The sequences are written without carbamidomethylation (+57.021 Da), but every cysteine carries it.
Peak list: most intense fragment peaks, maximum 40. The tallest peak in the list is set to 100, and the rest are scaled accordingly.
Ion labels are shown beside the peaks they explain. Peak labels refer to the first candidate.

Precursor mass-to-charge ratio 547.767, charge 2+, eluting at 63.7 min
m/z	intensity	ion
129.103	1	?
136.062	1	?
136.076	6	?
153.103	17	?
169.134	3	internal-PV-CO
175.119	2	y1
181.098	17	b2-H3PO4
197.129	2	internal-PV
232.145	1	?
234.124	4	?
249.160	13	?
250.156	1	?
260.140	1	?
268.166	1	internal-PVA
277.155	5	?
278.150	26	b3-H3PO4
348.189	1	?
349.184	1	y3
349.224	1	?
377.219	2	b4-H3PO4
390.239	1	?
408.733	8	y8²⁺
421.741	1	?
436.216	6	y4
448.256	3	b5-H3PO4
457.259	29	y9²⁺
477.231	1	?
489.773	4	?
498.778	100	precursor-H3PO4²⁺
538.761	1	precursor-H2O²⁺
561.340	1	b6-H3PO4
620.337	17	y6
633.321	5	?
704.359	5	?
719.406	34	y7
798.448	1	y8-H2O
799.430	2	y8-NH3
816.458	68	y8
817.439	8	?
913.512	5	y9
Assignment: T[+79.9663]PPVALSSSR (very strong)
PTMs: phosphorylation on T1
Elemental formula: C43H76N13O18P
Calculated mass: 1093.5169 Da
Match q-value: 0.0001

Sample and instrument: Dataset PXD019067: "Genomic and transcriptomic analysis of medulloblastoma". Sample organism: Mus musculus. The study asks how loss of the nuclear-envelope phosphatase CTDNEP1 drives MYC-amplified medulloblastoma. Label-free phosphoproteomics compared primary cerebellar neural progenitor cells from Ctdnep1 conditional knockout mice with control mice to find candidate CTDNEP1 substrates. Sample details: material: cerebellar neural progenitor cells (primary culture); extract: phosphopeptides. The protease used was trypsin. Mass spectrometer: LTQ Orbitrap Elite.